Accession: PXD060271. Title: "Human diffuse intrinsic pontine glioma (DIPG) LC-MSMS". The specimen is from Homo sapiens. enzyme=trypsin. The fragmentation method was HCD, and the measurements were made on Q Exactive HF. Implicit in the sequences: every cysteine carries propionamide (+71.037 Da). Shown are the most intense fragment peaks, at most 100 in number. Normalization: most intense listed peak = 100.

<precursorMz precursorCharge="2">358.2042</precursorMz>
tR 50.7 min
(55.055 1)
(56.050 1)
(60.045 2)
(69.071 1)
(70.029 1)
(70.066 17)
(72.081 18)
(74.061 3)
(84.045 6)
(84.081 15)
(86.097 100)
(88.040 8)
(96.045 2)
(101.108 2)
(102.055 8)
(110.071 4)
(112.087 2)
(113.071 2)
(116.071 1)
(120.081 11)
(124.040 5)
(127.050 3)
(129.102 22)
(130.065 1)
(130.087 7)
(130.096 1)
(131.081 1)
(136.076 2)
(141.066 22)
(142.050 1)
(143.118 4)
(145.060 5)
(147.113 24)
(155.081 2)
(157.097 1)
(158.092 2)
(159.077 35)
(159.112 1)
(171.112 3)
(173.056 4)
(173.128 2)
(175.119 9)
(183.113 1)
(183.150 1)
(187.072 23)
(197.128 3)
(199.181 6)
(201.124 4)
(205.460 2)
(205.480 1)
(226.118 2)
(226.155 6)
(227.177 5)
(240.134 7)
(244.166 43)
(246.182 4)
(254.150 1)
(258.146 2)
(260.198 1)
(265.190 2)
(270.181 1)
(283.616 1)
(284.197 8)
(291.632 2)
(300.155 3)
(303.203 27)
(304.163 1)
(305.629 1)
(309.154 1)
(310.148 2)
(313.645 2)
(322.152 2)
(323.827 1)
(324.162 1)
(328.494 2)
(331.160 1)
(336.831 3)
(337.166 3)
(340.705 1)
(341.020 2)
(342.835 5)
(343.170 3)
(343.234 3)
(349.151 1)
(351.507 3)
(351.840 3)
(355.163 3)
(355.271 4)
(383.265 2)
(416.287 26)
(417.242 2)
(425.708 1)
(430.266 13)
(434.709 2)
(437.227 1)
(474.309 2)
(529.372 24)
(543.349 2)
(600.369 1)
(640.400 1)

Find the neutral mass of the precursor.
714.394 Da, found by subtracting 1.00728 from the m/z and multiplying the difference by 2.

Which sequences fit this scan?
DGLSVPK
Assignment confidence: 99%
Close rivals: none

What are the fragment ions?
[(147.11, "y1"), (244.17, "y2"), (343.23, "y3"), (430.27, "y4"), (543.35, "y5"), (600.37, "y6"), (173.06, "b2"), (129.10, "y1-H2O"), (130.09, "y1-NH3"), (226.16, "y2-H2O"), (355.16, "b4-H2O"), (88.04, "a1"), (145.06, "a2"), (258.15, "a3"), (60.05, "S immonium"), (70.07, "P immonium"), (72.08, "V immonium"), (84.08, "K-NH3 immonium"), (86.10, "L/I immonium"), (101.11, "K immonium")]

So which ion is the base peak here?
m/z 86.097: L/I immonium, the immonium ion of leucine or isoleucine.